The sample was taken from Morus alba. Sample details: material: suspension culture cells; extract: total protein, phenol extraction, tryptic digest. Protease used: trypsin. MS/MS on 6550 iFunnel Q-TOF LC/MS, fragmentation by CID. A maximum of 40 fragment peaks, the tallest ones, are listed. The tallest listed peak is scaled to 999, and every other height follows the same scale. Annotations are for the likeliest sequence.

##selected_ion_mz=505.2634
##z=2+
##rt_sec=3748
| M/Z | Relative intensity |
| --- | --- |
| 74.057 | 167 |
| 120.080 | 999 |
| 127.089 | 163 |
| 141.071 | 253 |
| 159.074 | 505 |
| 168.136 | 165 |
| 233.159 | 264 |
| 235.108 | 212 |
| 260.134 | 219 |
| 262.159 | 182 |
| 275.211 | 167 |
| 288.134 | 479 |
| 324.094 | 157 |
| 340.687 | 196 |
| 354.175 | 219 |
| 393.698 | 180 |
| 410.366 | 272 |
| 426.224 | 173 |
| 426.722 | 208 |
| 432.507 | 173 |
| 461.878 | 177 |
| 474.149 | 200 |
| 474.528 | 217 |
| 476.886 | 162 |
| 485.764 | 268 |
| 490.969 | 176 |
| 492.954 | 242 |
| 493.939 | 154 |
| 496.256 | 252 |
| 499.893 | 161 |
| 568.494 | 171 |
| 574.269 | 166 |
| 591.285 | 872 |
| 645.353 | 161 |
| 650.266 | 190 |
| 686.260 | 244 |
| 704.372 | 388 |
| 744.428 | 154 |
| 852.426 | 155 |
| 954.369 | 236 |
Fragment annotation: [(120.080, "F immonium"), (159.074, "b2"), (288.134, "b3-H2O"), (426.224, "y6^2"), (496.256, "parent-H2O^2"), (574.269, "y4-NH3"), (591.285, "y4"), (704.372, "y5")]
Putative peptide: ASFLETWR [0.90]
PTMs: none; Elemental formula: C47H68N12O13; Precursor error: +9.3 ppm; Matched intensity: 38%; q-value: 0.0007; Protein match: Beta-adaptin-like protein (L484_024245, W9QHB1); Protein positions: 801-808; Measured neutral mass: 1008.512 Da